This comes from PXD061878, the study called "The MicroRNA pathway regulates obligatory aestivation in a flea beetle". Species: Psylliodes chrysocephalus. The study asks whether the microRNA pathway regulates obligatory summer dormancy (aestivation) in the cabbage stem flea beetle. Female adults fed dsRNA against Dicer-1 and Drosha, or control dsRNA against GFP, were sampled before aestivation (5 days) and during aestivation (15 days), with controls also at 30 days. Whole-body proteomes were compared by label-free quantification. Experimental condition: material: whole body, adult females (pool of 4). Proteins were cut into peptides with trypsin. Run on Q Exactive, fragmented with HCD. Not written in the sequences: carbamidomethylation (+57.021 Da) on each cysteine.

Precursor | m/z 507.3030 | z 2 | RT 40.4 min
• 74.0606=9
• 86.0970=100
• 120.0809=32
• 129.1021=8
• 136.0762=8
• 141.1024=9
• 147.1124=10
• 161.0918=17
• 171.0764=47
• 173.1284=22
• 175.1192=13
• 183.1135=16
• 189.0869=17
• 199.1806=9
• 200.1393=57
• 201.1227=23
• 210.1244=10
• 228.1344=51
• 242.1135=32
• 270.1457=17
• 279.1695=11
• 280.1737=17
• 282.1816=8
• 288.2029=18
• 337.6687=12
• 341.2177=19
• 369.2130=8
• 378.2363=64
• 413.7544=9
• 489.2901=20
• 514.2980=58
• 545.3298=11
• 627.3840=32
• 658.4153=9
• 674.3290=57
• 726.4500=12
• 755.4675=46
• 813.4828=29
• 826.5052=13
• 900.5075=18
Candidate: LSSVLPEIR
Estimated confidence: 99%
Alternatives: n/a
Elemental formula: C45H80N12O14; Calculated mass: 1012.5917 Da; Error: -0.2 ppm; Bonds covered: 7 of 8; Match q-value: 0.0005; Protein: Ig-like domain-containing protein (PSYICH_LOCUS13317, A0A9P0D3B4); Location: 864-872; Observed mass: 1012.591 Da
Fragment ions:
• 74.0606=9 none
• 86.0970=100 Imm-L/I
• 120.0809=32 none
• 129.1021=8 none
• 136.0762=8 none
• 141.1024=9 none
• 147.1124=10 none
• 161.0918=17 none
• 171.0764=47 none
• 173.1284=22 a2
• 175.1192=13 y1
• 183.1135=16 b2-H2O
• 189.0869=17 none
• 199.1806=9 none
• 200.1393=57 none
• 201.1227=23 b2
• 210.1244=10 none
• 228.1344=51 none
• 242.1135=32 none
• 270.1457=17 b3-H2O
• 279.1695=11 none
• 280.1737=17 none
• 282.1816=8 none
• 288.2029=18 y2
• 337.6687=12 none
• 341.2177=19 none
• 369.2130=8 b4-H2O
• 378.2363=64 none
• 413.7544=9 none
• 489.2901=20 none
• 514.2980=58 y4
• 545.3298=11 none
• 627.3840=32 y5
• 658.4153=9 none
• 674.3290=57 none
• 726.4500=12 y6
• 755.4675=46 none
• 813.4828=29 y7
• 826.5052=13 none
• 900.5075=18 y8
Probable second peptide in the scan: TSAPLGDLIK [z=2] - y1 147.1124, b2 189.0869, y5 545.3298, y6 658.4153, y7 755.4675, y8 826.5052